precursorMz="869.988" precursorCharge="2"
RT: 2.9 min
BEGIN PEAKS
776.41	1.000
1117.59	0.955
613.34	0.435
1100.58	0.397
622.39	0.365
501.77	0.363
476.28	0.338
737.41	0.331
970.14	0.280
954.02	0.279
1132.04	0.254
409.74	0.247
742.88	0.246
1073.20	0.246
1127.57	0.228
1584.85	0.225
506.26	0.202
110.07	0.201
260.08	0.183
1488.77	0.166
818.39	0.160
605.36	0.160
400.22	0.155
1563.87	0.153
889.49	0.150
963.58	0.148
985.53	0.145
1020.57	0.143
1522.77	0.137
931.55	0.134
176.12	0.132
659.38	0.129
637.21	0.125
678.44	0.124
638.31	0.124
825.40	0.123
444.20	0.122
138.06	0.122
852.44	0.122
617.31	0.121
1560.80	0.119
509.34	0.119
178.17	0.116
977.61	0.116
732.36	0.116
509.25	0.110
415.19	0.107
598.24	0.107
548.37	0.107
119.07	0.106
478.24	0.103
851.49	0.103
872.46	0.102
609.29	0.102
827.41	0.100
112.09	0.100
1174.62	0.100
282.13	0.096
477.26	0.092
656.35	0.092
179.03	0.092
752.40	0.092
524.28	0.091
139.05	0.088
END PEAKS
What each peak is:
m/z 622.39: y3 +GNK[+304.2071]
m/z 737.41: y4 +N[+0.9840]
m/z 963.58: y6 +IL
m/z 476.28: b2 +[+304.2071]-GN
m/z 613.34: b3 +H
m/z 776.41: b4 +Y
m/z 889.49: b5 +I
m/z 1117.59: b7 +LN[+0.9840]
m/z 1174.62: b8 +G
m/z 605.36: y3-NH3
m/z 872.46: b5-NH3
m/z 985.53: b6-NH3
m/z 1100.58: b7-NH3
m/z 110.07: imm. H
Ranking:
#1 [+304.2071]-GNHYILN[+0.9840]GNK[+304.2071] (very strong, 99%)
PTMs: a TMTpro tag on the N-terminus, deamidation on N7 and a TMTpro tag on K10 | Molecular formula: C65[13C]14H125N17[15N]4O22 | Calculated monoisotopic mass: 1737.9659 Da | Source protein: Isovaleryl-CoA dehydrogenase, mitochondrial (IVD, P26440) | Organism: Homo sapiens | Neutral mass: 1737.961 Da | Stretches of unproven order: G1-N2, N9-K10

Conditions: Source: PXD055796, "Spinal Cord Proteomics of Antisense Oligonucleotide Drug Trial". Organism of origin: Homo sapiens. Recorded for this sample: run type: fraction series; material: spinal cord tissue; extract: high-pH reversed-phase peptide fraction; fraction: 87. The proteins underwent trypsin digestion. The instrument in this experiment was Orbitrap Astral; ions were fragmented by HCD.